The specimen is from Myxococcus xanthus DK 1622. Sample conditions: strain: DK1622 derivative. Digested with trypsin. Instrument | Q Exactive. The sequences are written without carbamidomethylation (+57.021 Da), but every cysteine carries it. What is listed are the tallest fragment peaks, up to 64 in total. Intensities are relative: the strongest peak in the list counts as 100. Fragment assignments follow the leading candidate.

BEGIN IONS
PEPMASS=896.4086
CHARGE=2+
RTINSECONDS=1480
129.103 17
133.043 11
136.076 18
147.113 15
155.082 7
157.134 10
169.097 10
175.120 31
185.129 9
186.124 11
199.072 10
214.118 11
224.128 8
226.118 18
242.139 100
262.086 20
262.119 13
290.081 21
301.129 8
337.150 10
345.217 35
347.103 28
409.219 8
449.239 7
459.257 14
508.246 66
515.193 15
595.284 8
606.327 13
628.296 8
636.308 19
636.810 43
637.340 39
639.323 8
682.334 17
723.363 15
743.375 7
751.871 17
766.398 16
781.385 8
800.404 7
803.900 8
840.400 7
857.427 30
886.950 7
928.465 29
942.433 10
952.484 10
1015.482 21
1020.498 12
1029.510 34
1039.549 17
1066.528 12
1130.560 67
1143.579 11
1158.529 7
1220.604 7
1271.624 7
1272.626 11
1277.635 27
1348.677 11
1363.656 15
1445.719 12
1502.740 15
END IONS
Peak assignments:
y_11 1130.560
y_3 345.217
y_10 1029.510
y_8 857.427
y_9 928.465
b_3 347.103
y_12 1277.635
b_2 290.081
a_2 262.086
int. GPA 226.118
y_1-H2O 129.103
y_15(2+) 751.871
y_15 1502.740
y_1 147.113
b_5 515.193
y_14(2+) 723.363
y_4 459.257
int. FN 262.119
y_5 606.327
y_14 1445.719
y_13 1348.677
a_1 133.043
int. PA 169.097
y_12(2+) 639.323
int. GP 155.082
y_8-NH3 840.400
y_7 800.404
Best candidate: CEGPAFTTAGGHFNPTK
Match confidence: 0.99
Modified residues: only the fixed ones; Molecular formula: C78H114N22O25S; Precursor mass error: -1.1 ppm; Bonds covered: 13 of 16; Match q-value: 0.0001; Protein match: Superoxide dismutase [Cu-Zn] (sodC, Q1D024); Stretches of unproven order: C1-E2, G11-H12, P15-T16
Likely interfering peptide: ALYTAQKSFFSEKDR, 2+, precursor 895.96. Ions: y_1 175.120, b_2 185.129, b_4 449.239, y_6 781.385, y_8 1015.482, y_9 1143.579